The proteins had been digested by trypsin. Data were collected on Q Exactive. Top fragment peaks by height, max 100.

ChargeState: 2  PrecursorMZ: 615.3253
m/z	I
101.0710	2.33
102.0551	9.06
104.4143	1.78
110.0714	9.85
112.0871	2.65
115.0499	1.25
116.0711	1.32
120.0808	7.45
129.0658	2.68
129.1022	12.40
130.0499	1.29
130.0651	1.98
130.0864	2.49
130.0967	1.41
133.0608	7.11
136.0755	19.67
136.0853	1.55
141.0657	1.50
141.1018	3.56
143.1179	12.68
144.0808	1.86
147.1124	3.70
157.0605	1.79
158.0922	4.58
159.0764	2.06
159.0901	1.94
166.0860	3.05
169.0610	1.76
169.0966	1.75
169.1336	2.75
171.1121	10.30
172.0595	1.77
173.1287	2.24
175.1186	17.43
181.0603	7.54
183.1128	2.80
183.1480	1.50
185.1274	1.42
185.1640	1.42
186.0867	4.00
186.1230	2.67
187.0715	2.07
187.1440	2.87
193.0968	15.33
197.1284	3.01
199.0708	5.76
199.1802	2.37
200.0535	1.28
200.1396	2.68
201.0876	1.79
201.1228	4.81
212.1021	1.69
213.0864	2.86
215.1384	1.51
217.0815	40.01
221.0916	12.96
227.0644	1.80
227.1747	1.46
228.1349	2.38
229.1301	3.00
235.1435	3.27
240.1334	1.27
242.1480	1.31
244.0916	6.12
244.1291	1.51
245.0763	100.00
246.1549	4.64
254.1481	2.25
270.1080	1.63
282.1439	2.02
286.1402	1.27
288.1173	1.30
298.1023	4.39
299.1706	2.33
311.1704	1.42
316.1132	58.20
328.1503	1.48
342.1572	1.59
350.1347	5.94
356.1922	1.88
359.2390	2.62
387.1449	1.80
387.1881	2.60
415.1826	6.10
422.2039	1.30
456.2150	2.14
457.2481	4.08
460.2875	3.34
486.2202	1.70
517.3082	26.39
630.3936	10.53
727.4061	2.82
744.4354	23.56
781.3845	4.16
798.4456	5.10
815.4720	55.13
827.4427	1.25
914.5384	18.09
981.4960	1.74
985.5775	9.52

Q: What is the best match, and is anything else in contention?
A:
1) DEAVANLGTIAR	confident, 99%

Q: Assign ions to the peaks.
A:
175.1186  y1
246.1549  y2
359.2390  y3
460.2875  y4
517.3082  y5
630.3936  y6
744.4354  y7
815.4720  y8
914.5384  y9
985.5775  y10
245.0763  b2
316.1132  b3
415.1826  b4
486.2202  b5
158.0922  y1-NH3
229.1301  y2-NH3
727.4061  y7-NH3
798.4456  y8-NH3
227.0644  b2-H2O
298.1023  b3-H2O
217.0815  a2
288.1173  a3
387.1881  a4
141.0657  internal-GT-H2O
143.1179  internal-AV-CO
159.0764  internal-GT
171.1121  internal-AV
185.1274  internal-IA
186.0867  internal-AN
187.1440  internal-TI-CO
197.1284  internal-TI-H2O
200.1396  internal-NL-CO
201.0876  internal-EA
215.1384  internal-TI
228.1349  internal-NL
242.1480  internal-AVA
299.1706  internal-ANL
356.1922  internal-AVAN
102.0551  imm. E
112.0871  imm. R-NH3

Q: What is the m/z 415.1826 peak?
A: Ion b4 is the peak at m/z 415.1826: the first 4 residues (DEAV), charge 1+.